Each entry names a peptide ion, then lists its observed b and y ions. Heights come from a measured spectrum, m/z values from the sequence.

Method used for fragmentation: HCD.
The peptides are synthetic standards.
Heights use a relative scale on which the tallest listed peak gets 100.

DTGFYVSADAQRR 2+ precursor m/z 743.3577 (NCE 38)
175.119, 100 y1+
217.082, 35 b2+
274.103, 70 b3+
331.220, 6 y2+
402.210, 20 y7++
421.172, 59 b4+
451.744, 11 y8++
530.316, 74 y4+
533.275, 24 y9++
584.235, 20 b5+
606.810, 17 y10++
635.320, 27 y11++
685.844, 91 y12++
716.380, 9 y6+
803.412, 33 y7+
902.480, 20 y8+
1065.544, 9 y9+

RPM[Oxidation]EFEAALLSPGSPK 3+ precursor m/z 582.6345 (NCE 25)
147.113, 2 y1+
243.140, 8 y5++
244.166, 14 y2+
254.161, 2 b2+
286.656, 4 y6++
331.198, 3 y3+
343.198, 3 y7++
388.219, 3 y4+
399.740, 5 y8++
403.679, 10 b6++
435.258, 1 y9++
439.197, 30 b7++
474.716, 63 b8++
485.272, 53 y5+
530.239, 4 b4+
531.258, 44 b9++
572.304, 100 y6+
587.800, 11 b10++
631.316, 9 b11++
677.308, 4 b5+
685.388, 76 y7+
798.472, 23 y8+
806.350, 16 b6+
869.509, 8 y9+
877.387, 24 b7+
940.546, 3 y10+
948.424, 63 b8+
1061.508, 29 b9+
1174.593, 2 b10+
1261.625, 2 b11+

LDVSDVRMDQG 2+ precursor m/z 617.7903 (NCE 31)
204.098, 6 y2+
229.118, 86 b2+
319.125, 2 y3+
328.187, 12 b3+
415.219, 5 b4+
450.165, 2 y4+
503.735, 4 y9++
530.246, 4 b5+
606.266, 19 y5+
705.335, 57 y6+
785.415, 5 b7+
820.362, 34 y7+
907.394, 100 y8+
916.456, 2 b8+
1006.462, 48 y9+
1031.483, 9 b9+
1121.489, 30 y10+

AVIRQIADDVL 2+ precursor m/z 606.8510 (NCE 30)
132.102, 10 y1+
171.113, 9 b2+
231.170, 5 y2+
284.197, 1 b3+
341.224, 3 b6++
376.742, 5 b7++
434.256, 2 b8++
440.298, 3 b4+
491.769, 12 b9++
541.304, 2 b10++
568.357, 5 b5+
681.441, 18 b6+
752.478, 11 b7+
867.505, 10 b8+
982.532, 100 b9+
1081.600, 14 b10+

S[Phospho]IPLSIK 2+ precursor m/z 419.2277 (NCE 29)
147.113, 34 y1+
260.197, 31 y2+
279.186, 11 y5++
281.090, 32 b2+
460.313, 37 y4+
557.366, 100 y5+

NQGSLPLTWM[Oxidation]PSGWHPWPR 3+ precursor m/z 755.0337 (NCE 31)
175.119, 6 y1+
243.109, 65 b2+
272.172, 21 y2+
278.156, 2 y4++
300.130, 18 b3+
346.685, 1 y5++
387.162, 18 b4+
458.251, 5 y3+
500.246, 6 b5+
511.751, 1 y8++
555.304, 76 y4+
560.278, 20 y9++
633.795, 14 y10++
692.363, 24 y5+
726.835, 10 y11++
777.359, 21 y12++
811.431, 2 b8+
833.901, 3 y13++
878.442, 4 y6+
882.427, 90 y14++
935.464, 9 y7+
938.969, 8 y15++
982.485, 4 y16++
997.510, 1 b9+
1010.996, 14 y17++
1022.495, 5 y8+
1119.548, 100 y9+
1266.584, 14 y10+
1452.663, 4 y11+
1553.711, 1 y12+

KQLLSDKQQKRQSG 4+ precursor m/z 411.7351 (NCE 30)
163.071, 4 y2+
257.161, 5 b2+
291.130, 2 y3+
320.518, 5 y8+++
343.198, 2 b6++
358.860, 2 y9+++
370.245, 35 b3+
387.871, 10 y10+++
416.225, 5 y7++
425.565, 3 y11+++
447.231, 14 y4+
463.260, 5 y12+++
471.274, 2 b8++
480.273, 33 y8++
483.329, 6 b4+
505.946, 1 y13+++
537.786, 27 y9++
575.326, 9 y5+
581.302, 100 y10++
637.844, 26 y11++
685.388, 3 b6+
694.386, 3 y12++
703.385, 12 y6+
831.443, 9 y7+

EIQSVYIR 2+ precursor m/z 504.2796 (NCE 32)
175.119, 22 y1+
243.134, 7 b2+
275.671, 2 y4++
288.203, 16 y2+
371.193, 2 b3+
383.216, 2 y6++
451.266, 62 y3+
550.335, 25 y4+
637.367, 100 y5+
765.425, 79 y6+

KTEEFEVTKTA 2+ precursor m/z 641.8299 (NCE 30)
191.103, 70 y2+
230.150, 82 b2+
319.198, 34 y3+
420.245, 43 y4+
597.306, 80 b10++
764.346, 30 b6+
863.415, 64 b7+
924.467, 14 y8+
964.462, 100 b8+
1053.510, 27 y9+
1092.557, 52 b9+
1154.558, 32 y10+

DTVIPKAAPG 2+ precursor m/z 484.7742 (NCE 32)
173.092, 62 y2+
217.082, 33 b2+
244.129, 7 y3+
270.661, 6 y6++
316.150, 26 b3+
429.234, 4 b4+
443.261, 7 y5+
540.314, 100 y6+
653.398, 27 y7+
725.419, 3 b7+
752.466, 6 y8+
796.456, 8 b8+